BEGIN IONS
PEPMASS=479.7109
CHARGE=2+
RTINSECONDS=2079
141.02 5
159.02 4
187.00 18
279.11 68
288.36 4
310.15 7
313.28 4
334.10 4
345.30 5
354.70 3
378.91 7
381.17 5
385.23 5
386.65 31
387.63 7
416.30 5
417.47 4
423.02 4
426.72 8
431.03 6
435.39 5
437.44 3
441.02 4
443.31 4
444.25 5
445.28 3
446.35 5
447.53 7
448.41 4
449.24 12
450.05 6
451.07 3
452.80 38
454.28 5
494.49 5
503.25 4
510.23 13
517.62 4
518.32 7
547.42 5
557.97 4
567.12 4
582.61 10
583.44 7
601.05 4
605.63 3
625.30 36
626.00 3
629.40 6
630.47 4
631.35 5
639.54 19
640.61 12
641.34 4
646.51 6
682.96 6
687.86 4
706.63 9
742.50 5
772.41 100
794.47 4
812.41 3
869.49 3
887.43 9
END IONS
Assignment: ADFS(fo)EAYK
Probability: 90%
Elemental formula: C43H59N9O16 | Matched intensity: 39% | Backbone bonds with an ion: 7 of 7 | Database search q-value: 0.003 | Protein match: 2',3'-cyclic-nucleotide 3'-phosphodiesterase (Cnp, P16330)
Peak annotations:
y6 772.41
y5 625.30
y6(2+) 386.65
b2 187.00
y4 510.23
b4 449.24
y7 887.43
y2 310.15
y3 381.17
a2 159.02
b3 334.10
b7 812.41

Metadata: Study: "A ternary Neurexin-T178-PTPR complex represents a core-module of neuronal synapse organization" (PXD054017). Species listed for the study: Mus musculus and Rattus norvegicus. Sample conditions: material: brain membrane fraction; treatment: affinity purification with anti-XKR6; method: Orbitrap Elite, CID top10. Enzyme used for proteolysis: trypsin. Fragment m/z values are accurate only to about 0.5.